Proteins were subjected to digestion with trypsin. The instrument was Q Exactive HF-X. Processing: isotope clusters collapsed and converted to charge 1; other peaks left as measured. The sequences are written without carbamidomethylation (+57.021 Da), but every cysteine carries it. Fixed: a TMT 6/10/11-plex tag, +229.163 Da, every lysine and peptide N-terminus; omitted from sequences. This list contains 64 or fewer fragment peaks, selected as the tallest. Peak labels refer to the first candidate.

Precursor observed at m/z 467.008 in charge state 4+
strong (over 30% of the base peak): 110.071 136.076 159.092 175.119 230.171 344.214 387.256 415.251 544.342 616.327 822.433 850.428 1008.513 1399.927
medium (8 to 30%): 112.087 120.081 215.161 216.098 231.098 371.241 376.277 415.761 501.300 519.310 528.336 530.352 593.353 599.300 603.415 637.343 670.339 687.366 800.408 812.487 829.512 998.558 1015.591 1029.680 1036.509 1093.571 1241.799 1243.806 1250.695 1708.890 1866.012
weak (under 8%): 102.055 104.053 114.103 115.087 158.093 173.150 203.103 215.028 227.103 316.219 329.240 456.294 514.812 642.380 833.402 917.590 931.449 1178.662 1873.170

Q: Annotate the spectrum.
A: 102.055: Imm-E; 112.087: Imm-R-NH3; 136.076: Imm-Y; 158.093: y1-NH3; 159.092: Imm-W; 175.119: y1; 227.103: PE internal; 230.171: whole tag; 501.300: b2; 599.300: b3-NH3; 603.415: y3; 616.327: b3; 670.339: b4-NH3; 687.366: b4; 812.487: y5-NH3; 822.433: a5; 829.512: y5; 833.402: b5-NH3; 850.428: b5; 998.558: y6-NH3; 1008.513: a6; 1015.591: y6; 1036.509: b6; 1178.662: y7

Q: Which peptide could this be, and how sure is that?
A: RDDAYWPEAKR - high

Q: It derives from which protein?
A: Scaffold attachment factor B1 (SAFB, Q15424), residues 719 to 729.

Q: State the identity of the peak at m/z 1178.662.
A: Ion y7 is the peak at m/z 1178.662: the last 7 residues (YWPEAKR), charge 1+.